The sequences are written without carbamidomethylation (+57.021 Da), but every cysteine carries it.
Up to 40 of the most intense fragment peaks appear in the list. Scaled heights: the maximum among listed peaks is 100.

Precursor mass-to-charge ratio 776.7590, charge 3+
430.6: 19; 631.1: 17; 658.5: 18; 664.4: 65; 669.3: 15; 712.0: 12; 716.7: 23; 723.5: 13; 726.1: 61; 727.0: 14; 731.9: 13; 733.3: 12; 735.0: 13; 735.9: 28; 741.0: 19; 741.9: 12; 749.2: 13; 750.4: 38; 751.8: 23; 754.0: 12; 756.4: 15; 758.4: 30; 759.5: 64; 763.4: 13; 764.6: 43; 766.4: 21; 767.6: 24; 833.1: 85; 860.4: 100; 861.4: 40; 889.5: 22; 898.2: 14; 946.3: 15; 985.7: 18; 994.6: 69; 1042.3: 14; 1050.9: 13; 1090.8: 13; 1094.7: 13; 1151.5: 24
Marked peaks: 860.4 -> y7 | 833.1 -> y15 2+ | 994.6 -> y18 2+ | 664.4 -> b6 | 726.1 -> b14-H2O 2+ | 861.4 -> y7 isotope | 1151.5 -> y10 | 985.7 -> y18-H2O 2+ | 946.3 -> y17 2+ | 898.2 -> b17 2+ | 735.0 -> b14 2+ | 763.4 -> y6 | 1094.7 -> y9 | 1050.9 -> y19 2+
Best match: LNLPILPTTTIGSFPQTMDLR (strong)
Elemental formula: C105H174N26O31S
Calculated mass: 2327.2559 Da
Mass error: -0.3 ppm
Share of listed intensity explained: 50%
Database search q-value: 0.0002
Order not fixed by the main ion series: L1-N2, P7-I11, S13-F14, Q16-T17, M18-R21

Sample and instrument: Proteolytic enzyme: trypsin. The spectra were recorded with CID fragmentation. The fragment scans are low resolution (about ±0.5 m/z).